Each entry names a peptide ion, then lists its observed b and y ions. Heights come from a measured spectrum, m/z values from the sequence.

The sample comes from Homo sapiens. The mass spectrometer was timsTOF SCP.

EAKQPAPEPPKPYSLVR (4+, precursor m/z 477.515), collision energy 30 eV
274.187 (236) = y2
313.169 (504) = b6^2+
329.182 (218) = b3
367.713 (222) = y6^2+
387.271 (176) = y3
431.761 (296) = y7^2+
457.241 (519) = b4
474.303 (333) = y4
480.287 (329) = y8^2+
528.814 (838) = y9^2+
554.293 (333) = b5
625.330 (130) = b6
637.367 (245) = y5
717.375 (190) = b13^2+
734.420 (1000) = y6
851.426 (227) = b8
862.515 (282) = y7
959.567 (412) = y8
1056.620 (194) = y9

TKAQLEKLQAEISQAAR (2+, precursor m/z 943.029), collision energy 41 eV
301.187 (866) = b3
429.246 (659) = b4
445.252 (561) = y4
532.284 (585) = y5
542.330 (1000) = b5
645.368 (305) = y6
774.410 (219) = y7
845.448 (244) = y8
973.506 (256) = y9
1086.590 (110) = y10
1214.685 (402) = y11

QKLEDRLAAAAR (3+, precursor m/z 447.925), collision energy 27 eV
246.156 (255) = y2
257.161 (66) = b2
317.193 (199) = y3
364.730 (346) = y7^2+
370.245 (38) = b3
385.711 (322) = b6^2+
388.230 (465) = y4
422.243 (1000) = y8^2+
442.253 (577) = b7^2+
459.267 (266) = y5
477.772 (280) = b8^2+
486.765 (84) = y9^2+
499.287 (213) = b4
543.307 (856) = y10^2+
548.809 (199) = b10^2+
572.352 (399) = y6
584.328 (84) = b11^2+
607.354 (203) = y11^2+
883.500 (108) = b7
954.537 (231) = b8